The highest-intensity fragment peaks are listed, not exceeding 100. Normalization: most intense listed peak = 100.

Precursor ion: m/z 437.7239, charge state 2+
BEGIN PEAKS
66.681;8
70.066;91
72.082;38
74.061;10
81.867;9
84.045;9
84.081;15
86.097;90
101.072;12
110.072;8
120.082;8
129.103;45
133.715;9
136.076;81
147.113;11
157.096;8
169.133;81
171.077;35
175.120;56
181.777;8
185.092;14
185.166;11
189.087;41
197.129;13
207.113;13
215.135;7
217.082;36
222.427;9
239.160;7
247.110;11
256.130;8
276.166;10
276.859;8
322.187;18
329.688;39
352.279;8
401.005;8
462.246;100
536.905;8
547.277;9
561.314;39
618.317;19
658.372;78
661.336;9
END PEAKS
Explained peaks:
y1 +R 175.120
y2 +T 276.166
y3 +W 462.246
y4 +V 561.314
y5 +P 658.372
y5^2 329.688
b2 +TD 217.082
a1 74.061
a2 189.087
internal PV-CO 169.133
internal PV 197.129
imm P 70.066
imm V 72.082
Sequences that fit:
1) TDPVWTR: 98%
Monoisotopic mass: 873.4345 Da
Explained intensity: 55%
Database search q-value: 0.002
Observed mass: 873.433 Da
Order not fixed by the main ion series: T1-D2

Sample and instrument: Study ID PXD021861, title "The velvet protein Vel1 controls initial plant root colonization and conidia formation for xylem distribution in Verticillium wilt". Sample from Verticillium dahliae JR2. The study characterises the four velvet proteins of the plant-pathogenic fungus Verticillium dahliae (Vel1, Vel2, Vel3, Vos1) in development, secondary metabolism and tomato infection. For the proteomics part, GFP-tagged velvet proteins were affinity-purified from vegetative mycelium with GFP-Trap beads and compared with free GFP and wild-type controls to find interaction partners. Sample details: strain: JR2; material: mycelium; medium: potato dextrose medium; time: 72 h growth; extract: GFP-Trap affinity pull-down. The proteins underwent trypsin digestion. Instrument of acquisition: Q Exactive HF. Peaks come from MaxQuant's processed lists, in which most multiply charged fragments are given as 1+.